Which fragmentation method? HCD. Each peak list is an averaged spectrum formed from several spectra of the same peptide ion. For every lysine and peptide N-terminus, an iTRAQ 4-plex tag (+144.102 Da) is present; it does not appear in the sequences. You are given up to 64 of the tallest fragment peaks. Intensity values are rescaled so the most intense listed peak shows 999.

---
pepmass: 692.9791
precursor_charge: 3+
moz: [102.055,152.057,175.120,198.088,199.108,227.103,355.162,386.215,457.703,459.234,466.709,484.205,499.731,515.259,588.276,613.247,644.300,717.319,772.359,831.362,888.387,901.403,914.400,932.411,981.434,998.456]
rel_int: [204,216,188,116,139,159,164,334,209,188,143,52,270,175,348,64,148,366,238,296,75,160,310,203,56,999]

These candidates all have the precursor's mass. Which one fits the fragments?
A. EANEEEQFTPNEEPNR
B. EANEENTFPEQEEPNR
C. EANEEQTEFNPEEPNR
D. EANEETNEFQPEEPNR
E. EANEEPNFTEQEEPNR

(B)

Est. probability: 99%
Fragment assignments:
998.456,y(8)
717.319,b(5)
588.276,b(4)
386.215,y(3)
914.400,b(7)-H2O
831.362,b(6)
499.731,y(8)++
772.359,y(6)
102.055,immonium E
932.411,b(7)
459.234,b(3)
175.120,y(1)
515.259,y(4)
355.162,int. PEQ
901.403,y(7)
227.103,int. PE
644.300,y(5)
199.108,int. PE-CO
613.247,int. PEQEE
981.434,y(8)-NH3
484.205,int. PEQE